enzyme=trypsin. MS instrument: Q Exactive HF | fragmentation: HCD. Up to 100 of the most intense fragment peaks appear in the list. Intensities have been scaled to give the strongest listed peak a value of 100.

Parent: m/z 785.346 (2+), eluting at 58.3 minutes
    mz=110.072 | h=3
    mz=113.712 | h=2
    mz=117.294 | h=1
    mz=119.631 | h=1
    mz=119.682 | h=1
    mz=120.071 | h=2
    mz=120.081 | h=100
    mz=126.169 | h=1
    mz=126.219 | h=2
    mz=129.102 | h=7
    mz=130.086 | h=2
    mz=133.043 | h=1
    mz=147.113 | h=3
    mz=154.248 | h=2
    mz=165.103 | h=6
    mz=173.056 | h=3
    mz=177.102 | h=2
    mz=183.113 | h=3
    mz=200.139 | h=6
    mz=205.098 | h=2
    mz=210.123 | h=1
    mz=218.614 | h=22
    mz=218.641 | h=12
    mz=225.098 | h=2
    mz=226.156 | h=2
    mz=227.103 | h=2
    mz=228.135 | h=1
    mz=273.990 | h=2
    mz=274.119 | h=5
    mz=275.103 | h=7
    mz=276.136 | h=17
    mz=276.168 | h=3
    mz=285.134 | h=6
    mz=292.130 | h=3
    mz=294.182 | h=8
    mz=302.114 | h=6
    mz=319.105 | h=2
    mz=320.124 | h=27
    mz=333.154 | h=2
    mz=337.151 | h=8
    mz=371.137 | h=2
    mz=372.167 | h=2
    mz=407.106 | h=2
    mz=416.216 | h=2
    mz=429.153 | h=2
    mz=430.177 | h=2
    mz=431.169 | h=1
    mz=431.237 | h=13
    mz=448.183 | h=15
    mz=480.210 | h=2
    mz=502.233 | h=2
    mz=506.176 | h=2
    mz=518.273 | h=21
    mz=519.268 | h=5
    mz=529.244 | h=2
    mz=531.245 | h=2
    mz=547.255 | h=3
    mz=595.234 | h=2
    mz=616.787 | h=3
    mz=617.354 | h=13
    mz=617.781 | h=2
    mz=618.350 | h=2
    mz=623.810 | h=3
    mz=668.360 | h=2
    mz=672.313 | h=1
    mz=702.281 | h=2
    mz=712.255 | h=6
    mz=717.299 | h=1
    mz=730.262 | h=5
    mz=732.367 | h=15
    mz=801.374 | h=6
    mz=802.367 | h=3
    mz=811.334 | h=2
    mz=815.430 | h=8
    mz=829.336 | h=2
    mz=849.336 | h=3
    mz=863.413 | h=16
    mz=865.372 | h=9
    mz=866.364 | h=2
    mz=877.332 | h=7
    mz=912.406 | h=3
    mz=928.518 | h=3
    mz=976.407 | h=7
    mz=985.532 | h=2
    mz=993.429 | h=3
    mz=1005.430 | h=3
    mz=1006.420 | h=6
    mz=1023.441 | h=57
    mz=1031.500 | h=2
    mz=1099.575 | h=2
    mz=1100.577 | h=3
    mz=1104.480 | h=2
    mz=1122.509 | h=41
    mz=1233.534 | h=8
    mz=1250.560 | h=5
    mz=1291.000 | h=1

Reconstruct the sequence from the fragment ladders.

Precursor m/z 785.346 at 2+ works out to 1568.677 Da neutral mass.

The y-ion series, read from the C-terminus, with a start of 19.018 (water plus a proton):
y1 147.113: +128.095 = K
y2 294.182: +147.069 = F
y3 431.237: +137.055 = H
y4 518.273: +87.036 = S
y6 732.367: +214.094 = a gap, perhaps D + V
y7 863.413: +131.046 = M
y8 1023.441: +160.028 = C(+57.02)
y9 1122.509: +99.068 = V
y10 1250.560: +128.051 = Q
Last y -> MH+ (whole peptide): 319.12 = a gap of unknown composition

The b series is read from the N-terminus and starts from a proton (1.007):
b2 173.056: +172.049 = a gap, perhaps D + G
b3 320.124: +147.068 = F
b4 448.183: +128.059 = Q
b5 547.255: +99.072 = V

Reading, N- to C-terminus: [gap 172.049]FQVC(+57.02)M[gap 214.094]SHFK (unresolved stretches are given as masses).

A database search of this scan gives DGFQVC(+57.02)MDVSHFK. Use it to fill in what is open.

DG accounts for the 172.049 gap (calc. 172.048).
DV accounts for the 214.094 gap (calc. 214.095).
Total: 1568.675 Da calculated, 1568.677 Da from the precursor.

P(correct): 0.99
Ion assignments: {"imm(H)": 110.072, "imm(F)": 120.081, "y1-H2O": 129.102, "y1-NH3": 130.086, "imm(C(cam))": 133.043, "y1": 147.113, "b2": 173.056, "internal GF-CO": 177.102, "internal QV-CO": 200.139, "internal GF": 205.098, "internal SH": 225.098, "internal QV": 228.135, "internal FQ": 276.136, "internal HF": 285.134, "a3": 292.130, "y2": 294.182, "b3-H2O": 302.114, "b3": 320.124, "internal GFQ": 333.154, "internal SHF": 372.167, "internal C(+57.02)MD": 407.106, "b4-H2O": 430.177, "y3": 431.237, "b4": 448.183, "internal VC(+57.02)MD": 506.176, "y4": 518.273, "b5-H2O": 529.244, "b5": 547.255, "y10-H2O 2+": 616.787, "y6": 732.367, "y7": 863.413, "y8-H2O": 1005.430, "y8-NH3": 1006.420, "y8": 1023.441, "y9": 1122.509, "y10-NH3": 1233.534, "y10": 1250.560}